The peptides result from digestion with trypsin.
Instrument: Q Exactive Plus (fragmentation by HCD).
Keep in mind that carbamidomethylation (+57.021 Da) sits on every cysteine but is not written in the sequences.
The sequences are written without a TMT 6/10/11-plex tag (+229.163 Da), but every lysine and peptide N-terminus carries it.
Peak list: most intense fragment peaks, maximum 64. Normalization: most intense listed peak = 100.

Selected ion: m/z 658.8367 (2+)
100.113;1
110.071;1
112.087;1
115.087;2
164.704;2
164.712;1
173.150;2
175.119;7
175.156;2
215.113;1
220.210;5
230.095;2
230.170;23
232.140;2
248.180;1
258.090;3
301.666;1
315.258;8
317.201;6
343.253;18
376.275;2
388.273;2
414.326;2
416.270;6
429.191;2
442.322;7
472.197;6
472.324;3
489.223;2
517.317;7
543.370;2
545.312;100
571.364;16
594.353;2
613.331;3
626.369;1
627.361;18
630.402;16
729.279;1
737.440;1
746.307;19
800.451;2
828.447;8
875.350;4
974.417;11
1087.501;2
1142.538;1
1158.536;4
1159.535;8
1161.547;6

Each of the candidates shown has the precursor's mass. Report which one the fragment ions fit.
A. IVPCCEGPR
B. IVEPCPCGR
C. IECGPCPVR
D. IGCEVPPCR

IVEPCPCGR, candidate B. The b and y ions that match come to 6 for A, 10 for B, 4 for C and 4 for D.

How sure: 99%
Peak assignments:
ion	m/z
imm(R-17)	112.087
y1	175.119
y2-17	215.113
whole tag	230.170
y2	232.140
a1	315.258
b1	343.253
a2	414.326
b2	442.322
y4-17	472.197
y4	489.223
a3	543.370
b3	571.364
y6-17	729.279
y6	746.307
a5	800.451
b5	828.447
y7	875.350
y8	974.417